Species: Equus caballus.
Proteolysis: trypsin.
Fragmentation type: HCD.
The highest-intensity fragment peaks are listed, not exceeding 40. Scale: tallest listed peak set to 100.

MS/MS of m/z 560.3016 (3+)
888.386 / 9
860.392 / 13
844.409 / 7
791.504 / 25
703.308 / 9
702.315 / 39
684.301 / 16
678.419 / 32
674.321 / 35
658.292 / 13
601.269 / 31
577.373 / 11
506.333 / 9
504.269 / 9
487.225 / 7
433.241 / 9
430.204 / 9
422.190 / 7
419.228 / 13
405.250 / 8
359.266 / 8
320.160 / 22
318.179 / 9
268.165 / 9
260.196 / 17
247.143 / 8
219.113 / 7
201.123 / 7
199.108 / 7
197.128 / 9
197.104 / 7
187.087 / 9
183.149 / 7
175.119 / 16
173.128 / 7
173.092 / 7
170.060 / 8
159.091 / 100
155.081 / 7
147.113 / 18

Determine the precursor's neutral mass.
1677.883 Da, found by subtracting 1.00728 from the m/z and multiplying the difference by 3.

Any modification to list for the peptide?
None to report.

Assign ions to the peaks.
y1: 147.113
internal TA-H2O: 155.081
immonium W: 159.091
internal TA: 173.092
b2-NH3: 197.104
internal AF: 219.113
internal FV: 247.143
y2: 260.196
internal AFV: 318.179
internal TAF: 320.160
y3: 359.266
internal TAFV: 419.228
b4: 430.204
internal LTAF: 433.241
b5: 487.225
y4: 506.333
y5: 577.373
b6: 601.269
a7: 674.321
y6: 678.419
b7-H2O: 684.301
b7: 702.315
y7: 791.504
b8: 888.386

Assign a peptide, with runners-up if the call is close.
GRSEGNTWLTAFVLK [99%]

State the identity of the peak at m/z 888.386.
The peak at m/z 888.386 is the ion b8, which here means the first 8 residues (GRSEGNTW), charge 1+.

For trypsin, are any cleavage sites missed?
1 found, after R2.